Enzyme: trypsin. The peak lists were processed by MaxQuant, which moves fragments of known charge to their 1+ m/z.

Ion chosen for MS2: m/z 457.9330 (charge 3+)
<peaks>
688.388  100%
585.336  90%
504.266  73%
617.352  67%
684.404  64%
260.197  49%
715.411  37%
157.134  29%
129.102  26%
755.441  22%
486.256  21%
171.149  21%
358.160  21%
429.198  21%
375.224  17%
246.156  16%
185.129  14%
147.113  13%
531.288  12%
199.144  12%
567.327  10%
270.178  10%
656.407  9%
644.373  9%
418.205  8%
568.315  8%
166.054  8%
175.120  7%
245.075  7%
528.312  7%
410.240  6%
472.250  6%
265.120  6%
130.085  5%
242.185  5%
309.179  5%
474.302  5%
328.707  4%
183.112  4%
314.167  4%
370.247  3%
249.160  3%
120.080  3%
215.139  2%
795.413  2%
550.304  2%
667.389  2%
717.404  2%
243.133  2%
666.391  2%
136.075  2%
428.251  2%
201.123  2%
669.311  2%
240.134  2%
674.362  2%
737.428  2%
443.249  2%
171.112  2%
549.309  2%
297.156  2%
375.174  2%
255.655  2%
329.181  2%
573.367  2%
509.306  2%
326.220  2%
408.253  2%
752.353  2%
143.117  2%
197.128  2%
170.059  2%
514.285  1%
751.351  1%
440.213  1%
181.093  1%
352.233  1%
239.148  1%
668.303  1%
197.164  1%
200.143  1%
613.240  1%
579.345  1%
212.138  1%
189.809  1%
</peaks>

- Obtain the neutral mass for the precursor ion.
  1370.777 Da. Working: subtract the proton mass 1.00728 from the m/z, then multiply by 3.

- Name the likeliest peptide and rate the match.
  1. KQLTGGVAIEDLK (confident)

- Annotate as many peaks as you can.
  120.080 b2-H2O(2+)
129.102 y1-H2O
130.085 y1-NH3
143.117 internal VA-CO
147.113 y1
157.134 internal AI-CO
171.112 internal VA
185.129 internal AI
197.128 internal LT-H2O
215.139 internal LT
239.148 b2-H2O
240.134 b2-NH3
242.185 y2-H2O
243.133 internal IE
245.075 internal ED
255.655 b5-H2O(2+)
260.197 y2
309.179 y5(2+)
329.181 internal LTGG
352.233 b3-H2O
358.160 internal IED
370.247 b3
375.224 y3
429.198 internal AIED
486.256 y4-H2O
504.266 y4
528.312 b5
549.309 y11-H2O(2+)
567.327 b6-H2O
568.315 b6-NH3
585.336 b6
617.352 y5
656.407 a7
666.391 b7-H2O
684.404 b7
688.388 y6
737.428 b8-H2O
755.441 b8